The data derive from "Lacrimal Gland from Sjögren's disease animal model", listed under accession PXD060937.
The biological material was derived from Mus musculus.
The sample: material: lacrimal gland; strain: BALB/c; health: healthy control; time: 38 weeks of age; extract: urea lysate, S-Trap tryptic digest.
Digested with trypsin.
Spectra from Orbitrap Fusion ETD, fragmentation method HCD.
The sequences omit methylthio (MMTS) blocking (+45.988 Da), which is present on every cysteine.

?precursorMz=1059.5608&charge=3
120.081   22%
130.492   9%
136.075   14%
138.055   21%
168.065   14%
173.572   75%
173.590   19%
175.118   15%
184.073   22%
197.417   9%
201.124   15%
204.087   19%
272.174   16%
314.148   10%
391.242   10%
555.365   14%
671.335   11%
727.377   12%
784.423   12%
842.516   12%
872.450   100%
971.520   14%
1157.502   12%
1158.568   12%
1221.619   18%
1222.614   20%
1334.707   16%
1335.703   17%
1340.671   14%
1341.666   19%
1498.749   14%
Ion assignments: {"y1": 175.118, "y8": 872.450, "y9": 971.520, "y11": 1221.619, "y12": 1334.707, "b12": 1340.671, "Imm-Y": 136.075, "y11 M+1": 1222.614, "y12 M+1": 1335.703, "b12 M+1": 1341.666}
Best hit: TSDDLNPEELLILLIYIYSVPGDVTLDR [0.60] / something unlisted [0.40]